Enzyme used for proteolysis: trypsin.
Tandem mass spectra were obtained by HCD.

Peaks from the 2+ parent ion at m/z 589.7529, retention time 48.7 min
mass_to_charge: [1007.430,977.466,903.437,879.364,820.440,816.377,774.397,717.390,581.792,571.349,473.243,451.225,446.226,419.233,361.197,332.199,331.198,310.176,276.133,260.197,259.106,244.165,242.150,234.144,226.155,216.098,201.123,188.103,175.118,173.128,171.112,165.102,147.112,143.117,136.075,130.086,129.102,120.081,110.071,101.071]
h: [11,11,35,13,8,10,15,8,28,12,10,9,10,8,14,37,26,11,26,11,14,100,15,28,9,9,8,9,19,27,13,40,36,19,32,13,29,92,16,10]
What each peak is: [(147.11, "y(1)"), (310.18, "y(2)"), (473.24, "y(3)"), (816.38, "y(6)"), (216.10, "b(2)"), (129.10, "y(1)-H2O"), (130.09, "y(1)-NH3"), (188.10, "a(2)"), (136.08, "Imm-Y")]
Best match: NTM(ox)DEVYYK
Chance of being right: 99%
Molecular formula: C51H75N11O19S
Monoisotopic mass: 1177.4961 Da
Mass error: -4.1 ppm
Backbone bonds with an ion: 5 of 8
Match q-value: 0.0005
Precursor neutral mass: 1177.491 Da